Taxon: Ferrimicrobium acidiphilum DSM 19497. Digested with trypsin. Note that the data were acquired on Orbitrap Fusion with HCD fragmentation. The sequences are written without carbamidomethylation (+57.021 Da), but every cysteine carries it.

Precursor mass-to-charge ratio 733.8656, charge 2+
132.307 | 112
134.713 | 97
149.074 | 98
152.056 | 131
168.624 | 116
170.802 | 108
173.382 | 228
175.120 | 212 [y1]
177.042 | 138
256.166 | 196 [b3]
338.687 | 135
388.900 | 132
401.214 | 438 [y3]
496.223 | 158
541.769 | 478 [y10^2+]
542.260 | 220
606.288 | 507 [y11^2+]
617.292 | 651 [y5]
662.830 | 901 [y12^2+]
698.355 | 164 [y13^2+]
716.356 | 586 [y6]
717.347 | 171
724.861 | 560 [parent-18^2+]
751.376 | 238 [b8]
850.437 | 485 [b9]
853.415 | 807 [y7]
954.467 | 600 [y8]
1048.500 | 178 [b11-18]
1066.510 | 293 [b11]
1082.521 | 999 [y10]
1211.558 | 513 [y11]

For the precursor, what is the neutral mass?
First m/z − 1.00728, then × 2: 1465.717 Da.

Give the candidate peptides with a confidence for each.
AALEGATHVSEPER
Certainty: 0.99
Alternative assignments: none found

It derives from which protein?
Exodeoxyribonuclease III (xthA, A0A0D8FS58), residues 157 to 170.

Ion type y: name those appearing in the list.
y1, y3, y5, y6, y7, y8, y10, y11, y12 and y13.